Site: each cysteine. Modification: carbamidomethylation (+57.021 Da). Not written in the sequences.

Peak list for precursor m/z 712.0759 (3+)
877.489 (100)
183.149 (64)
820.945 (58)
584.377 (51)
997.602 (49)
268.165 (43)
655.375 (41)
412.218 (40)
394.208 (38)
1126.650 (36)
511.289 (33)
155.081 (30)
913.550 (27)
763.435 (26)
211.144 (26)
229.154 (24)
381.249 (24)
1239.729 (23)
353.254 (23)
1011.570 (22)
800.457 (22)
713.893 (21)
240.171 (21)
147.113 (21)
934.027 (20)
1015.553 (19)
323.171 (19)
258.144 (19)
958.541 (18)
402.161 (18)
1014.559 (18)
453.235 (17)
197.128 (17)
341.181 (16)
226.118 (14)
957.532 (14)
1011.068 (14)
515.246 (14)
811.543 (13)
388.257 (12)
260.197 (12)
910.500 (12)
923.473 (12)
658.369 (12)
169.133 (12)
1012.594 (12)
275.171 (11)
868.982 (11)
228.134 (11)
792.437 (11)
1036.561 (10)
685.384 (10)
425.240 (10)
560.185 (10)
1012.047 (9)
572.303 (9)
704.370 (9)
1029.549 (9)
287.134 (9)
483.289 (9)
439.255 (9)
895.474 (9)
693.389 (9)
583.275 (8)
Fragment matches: 877.489 -> y16 2+ | 183.149 -> int. PI-CO | 820.945 -> y15 2+ | 584.377 -> y5 | 997.602 -> y9 | 268.165 -> b3 | 655.375 -> y18 3+ | 1126.650 -> y10 | 155.081 -> int. GP | 763.435 -> y14 2+ | 211.144 -> int. PI | 381.249 -> b4 | 1239.729 -> y11 | 353.254 -> a4 | 1011.570 -> y19 2+ isotope | 240.171 -> a3 | 147.113 -> y1 | 934.027 -> y17 2+ | 258.144 -> y2-NH3 | 402.161 -> int. DTNA | 197.128 -> int. PV | 1011.068 -> y19 2+ | 811.543 -> y7 | 388.257 -> y3 | 169.133 -> int. PV-CO | 275.171 -> y2 | 868.982 -> y16-NH3 2+ | 287.134 -> int. TNA | 439.255 -> int. PILD
Likeliest peptide: IGPILDTNALQ[+0.9840]GEVKPVLQK - 99%
Formula: C96H164N24O30 | Precursor error: +0.6 ppm | Matched intensity: 60% | Backbone bonds with an ion: 14 of 19 | Source protein: Serine/threonine-protein phosphatase 2A 65 kDa regulatory subunit A beta isoform (PPP2R1B, P30154) | Residues: 559-578 | Order not shown by the fragments: T7-A9, G12-E13, V14-K15, P16-V17

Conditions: Sample species: Homo sapiens. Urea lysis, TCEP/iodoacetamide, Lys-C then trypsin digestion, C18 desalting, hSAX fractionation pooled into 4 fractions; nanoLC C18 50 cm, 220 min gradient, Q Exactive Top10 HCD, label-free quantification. The sample: strain: NB4; material: cells; medium: RPMI-1640; method: label-free nanoLC-MS/MS, Q Exactive, Top10 HCD. Digest: trypsin. Spectra were acquired by HCD fragmentation.